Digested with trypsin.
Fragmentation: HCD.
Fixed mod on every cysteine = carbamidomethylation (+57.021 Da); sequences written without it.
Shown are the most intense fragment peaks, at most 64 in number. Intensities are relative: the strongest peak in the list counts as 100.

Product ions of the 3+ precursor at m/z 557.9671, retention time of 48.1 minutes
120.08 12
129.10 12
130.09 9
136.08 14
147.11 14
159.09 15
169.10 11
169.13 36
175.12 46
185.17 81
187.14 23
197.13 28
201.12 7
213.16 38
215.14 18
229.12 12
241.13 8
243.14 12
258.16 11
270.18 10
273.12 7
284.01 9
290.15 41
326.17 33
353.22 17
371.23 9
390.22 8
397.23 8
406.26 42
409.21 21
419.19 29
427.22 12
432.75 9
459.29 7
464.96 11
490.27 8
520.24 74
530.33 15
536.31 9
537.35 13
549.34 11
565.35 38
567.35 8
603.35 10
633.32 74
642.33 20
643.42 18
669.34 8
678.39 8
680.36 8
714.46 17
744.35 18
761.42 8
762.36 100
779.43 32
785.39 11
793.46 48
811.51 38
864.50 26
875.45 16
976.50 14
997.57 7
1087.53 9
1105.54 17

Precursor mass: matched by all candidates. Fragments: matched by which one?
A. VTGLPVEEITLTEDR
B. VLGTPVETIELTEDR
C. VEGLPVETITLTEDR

Answer: B
In terms of matched b and y ions, the counts are 10 for A, 13 for B and 6 for C.

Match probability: 99%
Peak annotations:
175.12: y(1)
290.15: y(2)
419.19: y(3)
520.24: y(4)
633.32: y(5)
762.36: y(6)
875.45: y(7)
976.50: y(8)
1105.54: y(9)
213.16: b(2)
270.18: b(3)
371.23: b(4)
567.35: b(6)
273.12: y(2)-NH3
744.35: y(6)-H2O
1087.53: y(9)-H2O
642.33: y(11)-H2O^2
353.22: b(4)-H2O
549.34: b(6)-H2O
779.43: b(8)-H2O
185.17: a(2)
169.13: int PV-CO
187.14: int TI-CO
197.13: int PV
201.12: int VE-CO
215.14: int TI
229.12: int VE
243.14: int IE
326.17: int PVE
427.22: int TPVE
669.34: int PVETIE